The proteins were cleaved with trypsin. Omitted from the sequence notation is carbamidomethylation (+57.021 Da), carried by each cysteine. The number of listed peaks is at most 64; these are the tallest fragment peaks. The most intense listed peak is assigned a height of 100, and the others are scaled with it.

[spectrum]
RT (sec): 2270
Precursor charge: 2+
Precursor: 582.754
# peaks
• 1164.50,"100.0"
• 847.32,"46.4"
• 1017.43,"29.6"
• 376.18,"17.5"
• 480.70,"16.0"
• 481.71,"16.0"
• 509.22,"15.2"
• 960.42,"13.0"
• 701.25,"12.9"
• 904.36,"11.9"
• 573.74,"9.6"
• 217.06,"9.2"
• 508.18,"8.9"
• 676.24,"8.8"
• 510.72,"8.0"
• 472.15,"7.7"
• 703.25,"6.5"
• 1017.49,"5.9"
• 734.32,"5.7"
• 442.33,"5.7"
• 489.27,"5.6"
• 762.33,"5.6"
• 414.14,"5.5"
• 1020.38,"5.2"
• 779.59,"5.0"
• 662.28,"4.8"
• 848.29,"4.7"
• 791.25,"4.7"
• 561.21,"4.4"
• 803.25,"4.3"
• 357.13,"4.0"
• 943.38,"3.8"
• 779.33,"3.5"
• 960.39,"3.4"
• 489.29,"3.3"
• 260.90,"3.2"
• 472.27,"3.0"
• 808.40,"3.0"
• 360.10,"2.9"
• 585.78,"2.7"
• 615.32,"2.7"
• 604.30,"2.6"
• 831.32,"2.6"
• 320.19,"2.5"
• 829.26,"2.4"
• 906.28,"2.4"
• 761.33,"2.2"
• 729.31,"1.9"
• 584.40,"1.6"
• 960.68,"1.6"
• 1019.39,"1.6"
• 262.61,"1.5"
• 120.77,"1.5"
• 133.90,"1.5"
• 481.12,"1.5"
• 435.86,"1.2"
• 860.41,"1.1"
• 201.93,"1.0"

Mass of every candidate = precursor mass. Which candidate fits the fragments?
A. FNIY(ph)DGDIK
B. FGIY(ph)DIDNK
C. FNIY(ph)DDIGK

Option: B; peptide: FGIY(ph)DIDNK.

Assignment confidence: 99%
Marked peaks:
precursor 1164.50
y6 847.32
y8 1017.43
y3 376.18
y7++ 480.70
y8++ 509.22
y7 960.42
b7 904.36
precursor-H2O++ 573.74
b5 676.24
int IY(ph)D 472.15
y4 489.27
int GIY(ph) 414.14
b4 561.21
y7-NH3 943.38
y5 604.30